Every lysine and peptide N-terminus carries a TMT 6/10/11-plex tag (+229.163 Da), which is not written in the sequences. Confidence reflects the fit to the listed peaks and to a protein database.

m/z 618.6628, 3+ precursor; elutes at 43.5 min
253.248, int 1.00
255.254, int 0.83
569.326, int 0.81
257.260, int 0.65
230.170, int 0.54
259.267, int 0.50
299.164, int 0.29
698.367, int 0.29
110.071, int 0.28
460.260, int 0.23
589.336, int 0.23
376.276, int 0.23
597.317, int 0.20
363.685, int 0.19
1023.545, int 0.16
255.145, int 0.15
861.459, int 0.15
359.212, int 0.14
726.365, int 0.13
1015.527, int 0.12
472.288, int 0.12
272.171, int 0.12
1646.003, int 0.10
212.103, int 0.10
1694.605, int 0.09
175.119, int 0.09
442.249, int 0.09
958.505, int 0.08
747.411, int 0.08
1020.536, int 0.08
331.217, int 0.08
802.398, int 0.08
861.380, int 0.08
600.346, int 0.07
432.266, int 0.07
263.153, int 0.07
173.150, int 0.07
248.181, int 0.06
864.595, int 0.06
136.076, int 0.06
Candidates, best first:
1) ETHELGPNFQSLPR 99%
Molecular formula: C79[13C]4H129N22[15N]O25; Calculated mass: 1852.9635 Da; Error: +1.7 ppm; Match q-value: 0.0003; Observed mass: 1852.967 Da; Residues whose order the peaks leave open: S11-L12
Fragment assignments:
175.119,y1
272.171,y2
472.288,y4
600.346,y5
747.411,y6
861.459,y7
958.505,y8
1015.527,y9
359.212,b1
460.260,b2
597.317,b3
299.164,b3^2
726.365,b4
363.685,b4^2
255.145,y2-17
442.249,b2-18
331.217,a1
432.266,a2
569.326,a3
698.367,a4
110.071,imm(H)
230.170,tag ion

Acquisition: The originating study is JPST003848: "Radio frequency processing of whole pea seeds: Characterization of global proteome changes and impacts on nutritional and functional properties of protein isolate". Species of origin: Lathyrus oleraceus subsp. oleraceus. The sample: material: seed protein isolate. Digestion of the proteins employed trypsin. Spectrometer: Q Exactive.